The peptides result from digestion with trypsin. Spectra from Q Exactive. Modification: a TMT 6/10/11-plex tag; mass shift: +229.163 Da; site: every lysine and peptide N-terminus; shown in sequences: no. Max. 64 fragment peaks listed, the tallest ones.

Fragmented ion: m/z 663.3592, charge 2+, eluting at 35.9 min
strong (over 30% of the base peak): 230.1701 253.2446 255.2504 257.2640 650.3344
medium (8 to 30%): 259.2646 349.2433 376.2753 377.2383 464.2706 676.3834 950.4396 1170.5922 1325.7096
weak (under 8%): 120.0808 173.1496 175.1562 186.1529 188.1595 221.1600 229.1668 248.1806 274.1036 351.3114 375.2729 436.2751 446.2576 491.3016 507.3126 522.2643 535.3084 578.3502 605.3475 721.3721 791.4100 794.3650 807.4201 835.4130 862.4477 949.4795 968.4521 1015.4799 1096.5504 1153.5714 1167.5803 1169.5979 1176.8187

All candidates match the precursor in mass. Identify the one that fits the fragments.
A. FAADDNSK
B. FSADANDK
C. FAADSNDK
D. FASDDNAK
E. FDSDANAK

B: FSADANDK. Matches among the b and y ions: 5 for A, 14 for B, 9 for C, 8 for D and 4 for E.

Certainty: 99%
Explained peaks: 376.28: y1, 491.30: y2, 605.35: y3, 676.38: y4, 791.41: y5, 862.45: y6, 949.48: y7, 377.24: b1, 464.27: b2, 535.31: b3, 650.33: b4, 721.37: b5, 835.41: b6, 950.44: b7, 446.26: b2-H2O, 349.24: a1, 436.28: a2, 507.31: a3, 807.42: a6, 1325.71: p, 274.10: internal SAD, 120.08: imm F, 230.17: cleaved tag